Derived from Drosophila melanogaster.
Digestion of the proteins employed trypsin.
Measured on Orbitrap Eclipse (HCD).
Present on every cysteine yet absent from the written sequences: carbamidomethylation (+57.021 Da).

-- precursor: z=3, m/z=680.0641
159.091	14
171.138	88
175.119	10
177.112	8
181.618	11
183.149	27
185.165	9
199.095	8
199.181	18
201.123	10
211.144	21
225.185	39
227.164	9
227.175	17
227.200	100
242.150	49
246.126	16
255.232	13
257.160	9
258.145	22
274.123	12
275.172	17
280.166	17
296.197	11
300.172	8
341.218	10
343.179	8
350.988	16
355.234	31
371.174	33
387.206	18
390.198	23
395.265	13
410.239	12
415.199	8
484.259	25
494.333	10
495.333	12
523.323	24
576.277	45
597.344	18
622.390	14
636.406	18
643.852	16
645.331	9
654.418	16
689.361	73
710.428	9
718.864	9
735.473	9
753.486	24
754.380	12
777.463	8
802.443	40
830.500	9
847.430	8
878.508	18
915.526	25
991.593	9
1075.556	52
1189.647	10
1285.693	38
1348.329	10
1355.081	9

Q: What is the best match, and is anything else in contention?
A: LQLLSVVPICLIIWDQK (confident)

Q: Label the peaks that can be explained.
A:
159.09 → Imm-W
242.15 → b2
257.16 → y2-H2O
258.15 → y2-NH3
275.17 → y2
296.20 → int(VVP)
355.23 → b3
371.17 → int(PIC)
387.21 → int(ICL)
390.20 → y3
415.20 → int(IWD)
484.26 → int(PICL)
576.28 → y4
597.34 → int(PICLI)
636.41 → b6-H2O
654.42 → b6
689.36 → y5
710.43 → int(PICLII)
735.47 → b7-H2O
753.49 → b7
802.44 → y6
915.53 → y7
1075.56 → y8
1285.69 → y10

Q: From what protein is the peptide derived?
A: RE03681p (Q6AWL1), residues 1017 to 1033 (shared; other genes: 1).

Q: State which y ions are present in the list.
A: y2, y3, y4, y5, y6, y7, y8 and y10.

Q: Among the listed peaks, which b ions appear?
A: b2, b3, b6 and b7.

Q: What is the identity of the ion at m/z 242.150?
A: m/z 242.150, ion b2, the first 2 residues (LQ), charge 1+.